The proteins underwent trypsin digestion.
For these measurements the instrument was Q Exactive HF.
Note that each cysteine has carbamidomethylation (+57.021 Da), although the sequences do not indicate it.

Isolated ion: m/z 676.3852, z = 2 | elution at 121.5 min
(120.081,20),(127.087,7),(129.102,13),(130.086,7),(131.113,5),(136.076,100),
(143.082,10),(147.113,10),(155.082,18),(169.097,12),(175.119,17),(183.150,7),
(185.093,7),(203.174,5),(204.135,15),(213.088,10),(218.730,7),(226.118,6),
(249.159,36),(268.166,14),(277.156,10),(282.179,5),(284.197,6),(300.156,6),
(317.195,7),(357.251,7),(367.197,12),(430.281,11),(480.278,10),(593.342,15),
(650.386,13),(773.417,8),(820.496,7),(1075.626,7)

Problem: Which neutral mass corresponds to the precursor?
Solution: By the relation M = (m/z − 1.00728) × 2, M is 1350.756 Da.

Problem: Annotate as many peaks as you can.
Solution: 147.113 = y1; 204.135 = y2; 367.197 = y3; 480.278 = y4; 650.386 = y6; 820.496 = y8; 1075.626 = y11; 277.156 = b2; 129.102 = y1-18; 130.086 = y1-17; 249.159 = a2; 127.087 = internal-GP-28; 155.082 = internal-GP; 284.197 = internal-IGL; 136.076 = imm Y

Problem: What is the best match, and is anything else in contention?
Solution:
1. LYGPTGIGLLYGK: 99%

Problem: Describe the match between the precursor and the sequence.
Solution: Calculation gives m/z 676.3846, hence an error of +0.8 ppm.

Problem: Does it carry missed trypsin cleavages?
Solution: None.